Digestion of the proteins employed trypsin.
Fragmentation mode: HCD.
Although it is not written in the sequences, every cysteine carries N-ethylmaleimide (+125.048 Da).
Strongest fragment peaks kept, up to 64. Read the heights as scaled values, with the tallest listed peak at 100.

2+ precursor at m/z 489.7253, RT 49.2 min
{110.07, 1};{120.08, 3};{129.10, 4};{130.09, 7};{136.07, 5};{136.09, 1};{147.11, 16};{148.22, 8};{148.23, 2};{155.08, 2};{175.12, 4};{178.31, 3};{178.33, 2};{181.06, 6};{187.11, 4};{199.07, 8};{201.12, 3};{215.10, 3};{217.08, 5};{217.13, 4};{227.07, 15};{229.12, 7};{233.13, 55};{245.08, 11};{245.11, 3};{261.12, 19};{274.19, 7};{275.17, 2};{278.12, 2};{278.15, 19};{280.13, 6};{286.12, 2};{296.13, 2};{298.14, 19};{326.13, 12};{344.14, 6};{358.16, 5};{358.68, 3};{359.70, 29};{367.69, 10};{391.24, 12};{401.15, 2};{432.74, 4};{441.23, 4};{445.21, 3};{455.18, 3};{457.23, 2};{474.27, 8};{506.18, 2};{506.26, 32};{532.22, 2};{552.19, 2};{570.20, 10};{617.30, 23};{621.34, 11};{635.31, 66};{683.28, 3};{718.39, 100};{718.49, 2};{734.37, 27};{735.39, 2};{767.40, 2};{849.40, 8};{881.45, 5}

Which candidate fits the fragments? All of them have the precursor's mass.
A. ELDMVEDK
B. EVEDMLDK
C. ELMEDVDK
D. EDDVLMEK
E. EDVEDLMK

E, peptide EDVEDLMK. Count of matched b and y ions: 3 for A, 5 for B, 2 for C, 5 for D and 10 for E.

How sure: confident, 99%
What each peak is: 129.10 [y1-H2O+], 130.09 [y1-NH3+], 147.11 [y1+], 187.11 [int. DV-CO], 201.12 [int. VE-CO], 215.10 [int. DV], 217.08 [a2+], 227.07 [b2-H2O+], 229.12 [int. VE], 245.08 [b2+], 278.15 [y2+], 326.13 [b3-H2O+], 344.14 [b3+], 358.16 [int. EDL], 358.68 [y6-H2O++], 367.69 [y6++], 391.24 [y3+], 455.18 [b4-H2O+], 457.23 [int. VEDL], 506.26 [y4+], 570.20 [b5-H2O+], 617.30 [y5-H2O+], 635.31 [y5+], 683.28 [b6-H2O+], 734.37 [y6+], 849.40 [y7+]